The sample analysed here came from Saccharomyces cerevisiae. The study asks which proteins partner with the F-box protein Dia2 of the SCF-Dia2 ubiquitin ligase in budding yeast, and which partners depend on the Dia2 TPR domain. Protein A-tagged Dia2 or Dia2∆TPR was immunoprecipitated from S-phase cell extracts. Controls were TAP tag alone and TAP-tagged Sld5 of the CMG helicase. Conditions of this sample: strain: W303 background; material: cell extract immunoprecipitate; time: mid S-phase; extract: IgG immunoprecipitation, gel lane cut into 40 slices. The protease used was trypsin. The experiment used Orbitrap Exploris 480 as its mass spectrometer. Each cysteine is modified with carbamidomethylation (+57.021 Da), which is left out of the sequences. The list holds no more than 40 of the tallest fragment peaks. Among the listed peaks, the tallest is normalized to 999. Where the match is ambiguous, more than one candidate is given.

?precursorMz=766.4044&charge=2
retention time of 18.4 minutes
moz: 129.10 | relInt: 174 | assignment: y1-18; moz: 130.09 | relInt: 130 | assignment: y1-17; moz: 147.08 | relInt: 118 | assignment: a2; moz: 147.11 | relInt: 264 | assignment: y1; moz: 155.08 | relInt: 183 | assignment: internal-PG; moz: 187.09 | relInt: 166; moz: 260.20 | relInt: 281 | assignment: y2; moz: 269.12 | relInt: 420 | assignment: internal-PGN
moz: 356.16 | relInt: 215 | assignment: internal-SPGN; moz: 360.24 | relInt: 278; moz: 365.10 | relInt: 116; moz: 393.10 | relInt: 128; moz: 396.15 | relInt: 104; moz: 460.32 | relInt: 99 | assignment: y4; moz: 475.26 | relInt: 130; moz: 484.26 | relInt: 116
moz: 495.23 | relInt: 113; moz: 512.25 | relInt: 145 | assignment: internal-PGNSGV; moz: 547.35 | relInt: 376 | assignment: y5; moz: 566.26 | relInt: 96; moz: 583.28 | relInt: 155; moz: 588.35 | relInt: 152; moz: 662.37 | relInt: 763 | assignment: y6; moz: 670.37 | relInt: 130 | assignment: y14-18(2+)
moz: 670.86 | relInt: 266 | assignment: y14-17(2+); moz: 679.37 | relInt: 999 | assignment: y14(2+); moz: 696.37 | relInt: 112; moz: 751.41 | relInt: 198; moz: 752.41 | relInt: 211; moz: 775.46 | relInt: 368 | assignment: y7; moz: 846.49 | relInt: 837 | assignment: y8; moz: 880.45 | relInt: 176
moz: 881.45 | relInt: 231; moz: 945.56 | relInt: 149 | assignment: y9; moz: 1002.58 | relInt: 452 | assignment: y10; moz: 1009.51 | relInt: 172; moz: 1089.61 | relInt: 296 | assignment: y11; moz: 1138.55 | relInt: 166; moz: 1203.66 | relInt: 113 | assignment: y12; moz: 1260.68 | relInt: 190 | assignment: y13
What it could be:
#1 SSPGNSGVAIDSTVLK (0.99)
Elemental formula: C64H110N18O25; Bonds covered: 13 of 15; Source protein: Protein DIA2 (DIA2, Q08496); Species: Saccharomyces cerevisiae; Residues the ladder does not order: T13-V14